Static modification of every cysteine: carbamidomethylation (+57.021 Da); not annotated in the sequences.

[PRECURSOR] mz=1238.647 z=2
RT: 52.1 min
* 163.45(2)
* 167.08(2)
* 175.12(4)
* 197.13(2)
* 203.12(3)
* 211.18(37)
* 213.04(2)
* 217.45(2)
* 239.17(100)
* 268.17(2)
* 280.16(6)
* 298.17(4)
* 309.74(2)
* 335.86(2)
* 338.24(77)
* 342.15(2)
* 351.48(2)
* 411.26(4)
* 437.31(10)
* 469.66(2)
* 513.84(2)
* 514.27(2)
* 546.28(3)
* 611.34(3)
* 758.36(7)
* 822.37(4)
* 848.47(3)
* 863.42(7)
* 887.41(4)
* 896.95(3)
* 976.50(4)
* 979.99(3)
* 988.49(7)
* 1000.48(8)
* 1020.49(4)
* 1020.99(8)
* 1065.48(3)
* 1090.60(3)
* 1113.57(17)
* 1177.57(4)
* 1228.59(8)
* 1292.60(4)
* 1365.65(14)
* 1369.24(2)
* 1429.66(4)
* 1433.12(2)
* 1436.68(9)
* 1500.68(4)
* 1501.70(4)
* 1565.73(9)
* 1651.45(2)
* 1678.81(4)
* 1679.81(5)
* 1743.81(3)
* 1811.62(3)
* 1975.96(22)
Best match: (+26)-LVVVPSLLEAHDIIEM(ox)EEIER - 0.90
Monoisotopic mass: 2475.2931 Da
Cleavages seen: 10 of 20
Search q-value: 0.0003
Taxon: Flavobacterium johnsoniae
Neutral mass: 2475.279 Da
Residues whose order the peaks leave open: L1-V2, P5-E9, I13-E15, M16-E17, E18-E20
Matched peaks: 239.17 [b2+]; 338.24 [b3+]; 211.18 [a2+]; 1113.57 [y9-CH4SO+]; 437.31 [b4+]; 1436.68 [y12-CH4SO+]; 1565.73 [y13-CH4SO+]; 1228.59 [y10-CH4SO+]; 1020.99 [y17++ 13C]; 1000.48 [y8-CH4SO+]; 988.49 [y17-CH4SO++]; 758.36 [y6-CH4SO+]; 280.16 [int(PSL-H2O)]; 1679.81 [y14-CH4SO+ 13C]; 1429.66 [y11+]; 1678.81 [y14-CH4SO+]; 1501.70 [y12+ 13C]; 1020.49 [y17++]; 298.17 [int(PSL)]; 1500.68 [y12+]; 1177.57 [y9+]; 411.26 [int(PSLL)]; 822.37 [y6+]; 887.41 [y7-CH4SO+]; 175.12 [y1+]; 1292.60 [y10+]; 546.28 [y4+]; 611.34 [int(PSLLEA)]; 197.13 [int(VP)]

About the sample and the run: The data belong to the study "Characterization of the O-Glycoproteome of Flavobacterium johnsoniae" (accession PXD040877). The material is from Flavobacterium johnsoniae UW101. Peptides were generated by digestion with trypsin. Data acquired on Orbitrap Fusion Lumos.